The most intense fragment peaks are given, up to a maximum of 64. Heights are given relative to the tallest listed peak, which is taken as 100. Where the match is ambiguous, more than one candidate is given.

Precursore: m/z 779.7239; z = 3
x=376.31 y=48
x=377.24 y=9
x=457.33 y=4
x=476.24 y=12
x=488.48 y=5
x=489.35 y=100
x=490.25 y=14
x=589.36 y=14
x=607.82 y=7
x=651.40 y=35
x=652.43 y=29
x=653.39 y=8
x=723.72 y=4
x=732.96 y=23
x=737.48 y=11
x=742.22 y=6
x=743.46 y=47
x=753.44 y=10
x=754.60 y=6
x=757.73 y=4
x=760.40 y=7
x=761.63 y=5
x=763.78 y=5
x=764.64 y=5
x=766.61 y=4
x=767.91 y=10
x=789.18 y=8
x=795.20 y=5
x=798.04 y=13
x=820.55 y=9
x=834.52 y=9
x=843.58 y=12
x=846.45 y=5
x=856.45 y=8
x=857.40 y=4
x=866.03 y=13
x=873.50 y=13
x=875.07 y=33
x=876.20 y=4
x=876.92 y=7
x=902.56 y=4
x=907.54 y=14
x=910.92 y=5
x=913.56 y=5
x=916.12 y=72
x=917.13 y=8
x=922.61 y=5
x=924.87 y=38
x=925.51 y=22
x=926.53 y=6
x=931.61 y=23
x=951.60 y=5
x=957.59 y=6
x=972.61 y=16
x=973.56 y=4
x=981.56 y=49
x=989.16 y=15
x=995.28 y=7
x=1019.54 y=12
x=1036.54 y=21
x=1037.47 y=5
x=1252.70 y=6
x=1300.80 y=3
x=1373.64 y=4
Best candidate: TFQVLGNLYSEGDC[+57.0215]TYLK[+229.1629] (99%)
Molecular formula: C102[13C]4H162N23[15N]O33S
Theoretical neutral mass: 2336.1561 Da
Error: -2.7 ppm
Explained intensity: 71%
Backbone bonds with an ion: 13 of 17
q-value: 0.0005
Taxon: Homo sapiens
Stretches of unproven order: T1-V4, G12-D13
Peak labels: y1 at 376.31 | y5++ at 457.33 | b4 at 476.24 | y2 at 489.35 | y2 isotope at 490.25 | b5 at 589.36 | y8++ at 607.82 | y9++ at 651.40 | y3 at 652.43 | y3 isotope at 653.39 | y10++ at 732.96 | b7-NH3 at 743.46 | y4 at 753.44 | y4 isotope at 754.60 | b7 at 760.40 | b15-H2O++ at 834.52 | b15++ at 843.58 | y12++ at 846.45 | b8-NH3 at 856.45 | b8-NH3 isotope at 857.40 | y13-H2O++ at 866.03 | b8 at 873.50 | y13++ at 875.07 | y5 at 913.56 | b16-H2O++ at 916.12 | y14-H2O++ at 922.61 | b16++ at 924.87 | y14++ at 931.61 | b17-H2O++ or y15-NH3++ at 972.61 | b9-NH3 at 1019.54 | b9 at 1036.54 | b9 isotope at 1037.47 | b11 at 1252.70

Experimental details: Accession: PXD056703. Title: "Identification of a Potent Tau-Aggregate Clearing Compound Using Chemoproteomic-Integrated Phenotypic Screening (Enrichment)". Sample from Homo sapiens. The sample: strain: SH-SY5Y; material: cell lysate; extract: streptavidin enrichment of probe-labelled proteins. The digestion used trypsin. For these measurements the instrument was Orbitrap Fusion Lumos and fragmentation was done by CID. Fragments were measured at unit resolution, so match them within 0.5 m/z.